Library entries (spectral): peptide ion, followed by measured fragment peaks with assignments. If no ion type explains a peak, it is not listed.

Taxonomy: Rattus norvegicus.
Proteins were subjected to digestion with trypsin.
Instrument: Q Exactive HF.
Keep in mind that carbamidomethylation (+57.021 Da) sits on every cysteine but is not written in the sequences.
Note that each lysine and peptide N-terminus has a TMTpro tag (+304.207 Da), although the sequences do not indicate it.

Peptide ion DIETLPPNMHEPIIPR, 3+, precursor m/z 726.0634
763.416 (999) b4,
595.393 (815) y5,
876.500 (740) b5,
745.405 (514) b4-H2O,
662.368 (505) b3,
861.494 (426) y7,
110.071 (320) imm H,
858.489 (298) b5-H2O,
420.241 (215) b1,
533.325 (199) b2,
1106.577 (194) y9,
1283.660 (174) y11-NH3,
848.505 (174) a5,
272.172 (164) y2,
309.156 (161) int PPN,
706.298 (150) int PPNMHE,
724.436 (144) y6,
255.145 (116) y2-NH3,
735.422 (103) a4,
183.149 (92) int LP-CO,
305.214 (90) tag ion,
175.119 (85) y1,
609.245 (79) int PNMHE,
212.103 (65) int PN,
267.109 (64) int HE,
211.144 (60) int LP,
992.536 (56) y8,
706.423 (53) y6-H2O,
577.255 (52) int PPNMH,
440.196 (41) int PPNM
Confidence in the match: 0.99

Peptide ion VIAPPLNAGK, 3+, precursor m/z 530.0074
588.403 (999) b3,
508.341 (272) y2,
517.366 (249) b2,
404.282 (153) b1,
693.421 (152) y4,
579.378 (117) y3,
685.456 (103) b4,
451.319 (87) y1,
422.239 (74) int PPLN,
1000.610 (64) y7,
376.287 (51) a1,
886.531 (46) y6-NH3,
305.214 (44) tag ion,
676.394 (43) y4-NH3,
903.557 (42) y6,
158.092 (32) int NA-CO,
560.408 (32) a3,
983.583 (31) y7-NH3,
325.187 (30) int PLN,
806.504 (29) y5,
493.276 (26) int PPLNA,
308.197 (24) int PPL,
183.149 (24) int PL-CO,
895.592 (22) b6,
789.478 (22) y5-NH3,
186.087 (20) int NA,
489.372 (13) a2,
211.144 (12) int PL,
867.599 (10) a6
Confidence in the match: 0.99

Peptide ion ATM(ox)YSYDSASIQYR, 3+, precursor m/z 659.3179
136.076 (999) imm Y,
624.334 (556) b3,
824.426 (514) y7,
939.451 (455) y8,
666.357 (351) y5,
175.119 (346) y1,
1102.516 (310) y9,
606.323 (271) b3-H2O,
477.299 (218) b2,
459.288 (202) b2-H2O,
737.395 (195) y6,
856.420 (193) b5-H2O,
874.431 (178) b5,
376.251 (152) b1,
305.214 (149) tag ion,
787.397 (133) b4,
1189.548 (130) y10
Confidence in the match: 0.99

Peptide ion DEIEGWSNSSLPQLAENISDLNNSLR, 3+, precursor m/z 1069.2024
1683.866 (999) y15,
848.432 (620) b5,
918.464 (533) y8,
1034.512 (531) b6,
1345.672 (498) y12,
791.411 (466) b4,
226.119 (364) int PQ,
1274.634 (347) y11,
1145.591 (319) y10,
716.405 (310) y6,
159.092 (298) imm W,
1391.640 (295) b10-H2O,
662.367 (262) b3,
1006.517 (253) a6,
1458.755 (252) y13,
1121.544 (248) b7,
1522.736 (240) b11,
1504.723 (229) b11-H2O,
1322.620 (211) b9,
1409.651 (199) b10,
339.203 (189) int LPQ,
1666.843 (187) y15-NH3,
1031.549 (159) y9,
831.431 (138) y7,
603.321 (114) y5,
549.284 (109) b2,
1235.587 (94) b8,
1494.741 (87) a11,
175.119 (87) y1,
410.240 (86) int PQLA,
539.284 (85) int PQLAE,
202.082 (81) int SN,
1103.532 (75) b7-H2O,
1256.617 (72) y11-H2O,
653.326 (71) int PQLAEN,
420.241 (64) b1,
198.124 (58) int PQ-CO,
489.278 (58) y4,
1217.574 (56) b8-H2O,
1328.649 (55) y12-NH3,
1586.815 (55) y14,
1128.567 (48) y10-NH3,
1381.654 (45) a10,
1441.730 (43) y13-NH3,
375.235 (42) y3,
244.108 (38) int GW,
634.373 (37) a3,
1796.948 (37) y16,
1304.606 (35) b9-H2O
Confidence in the match: 0.99